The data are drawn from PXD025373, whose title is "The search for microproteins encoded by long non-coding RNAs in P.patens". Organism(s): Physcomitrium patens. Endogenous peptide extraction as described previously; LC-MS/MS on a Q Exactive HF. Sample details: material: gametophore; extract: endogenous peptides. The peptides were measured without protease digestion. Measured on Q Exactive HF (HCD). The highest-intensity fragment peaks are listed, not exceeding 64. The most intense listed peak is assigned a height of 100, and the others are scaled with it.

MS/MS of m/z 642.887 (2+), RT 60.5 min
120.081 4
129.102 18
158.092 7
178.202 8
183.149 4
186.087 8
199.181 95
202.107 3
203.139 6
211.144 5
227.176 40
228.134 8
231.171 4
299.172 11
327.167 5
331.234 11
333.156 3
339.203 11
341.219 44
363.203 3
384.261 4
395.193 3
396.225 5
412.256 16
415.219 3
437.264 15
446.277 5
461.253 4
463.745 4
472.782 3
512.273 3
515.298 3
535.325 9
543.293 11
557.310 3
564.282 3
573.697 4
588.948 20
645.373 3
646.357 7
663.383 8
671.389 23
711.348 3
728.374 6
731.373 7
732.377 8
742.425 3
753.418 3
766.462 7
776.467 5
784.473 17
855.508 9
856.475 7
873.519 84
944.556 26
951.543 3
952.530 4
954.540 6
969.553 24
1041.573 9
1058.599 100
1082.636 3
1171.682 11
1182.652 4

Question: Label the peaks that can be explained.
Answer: y10 1058.599; a2 199.181; y8 873.519; b3 341.219; b2 227.176; y9 944.556; int. PLQGFK 671.389; b4 412.256; y8 2+ 437.264; y11 1171.682; int. INA 299.172; y3 331.234; int. PLQ 339.203; int. PLQGF 543.293; y5 535.325; y10-NH3 1041.573; y6 663.383; int. NA 186.087; int. IN 228.134; y6-NH3 646.357; int. NA-CO 158.092; b9 954.540; y2 203.139; int. INAP 396.225; y7 776.467; int. GFKI 446.277; int. PL 211.144; int. PL-CO 183.149; a4 384.261; int. QGFK 461.253; F immonium 120.081; y9 2+ 472.782; int. QGF 333.156; b10 1082.636

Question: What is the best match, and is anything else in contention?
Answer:
#1 IINAPLQGFKIA, 99%

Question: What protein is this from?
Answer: Uncharacterized protein (LOC112291799, A0A2K1JIX3), residues 225 to 236.

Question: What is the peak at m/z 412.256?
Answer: It is b4 at m/z 412.256: the first 4 residues (IINA), charge 1+.

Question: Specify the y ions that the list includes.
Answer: y2, y3, y5, y6, y7, y8, y9, y10 and y11.

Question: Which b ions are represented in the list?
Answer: b2, b3, b4, b9 and b10.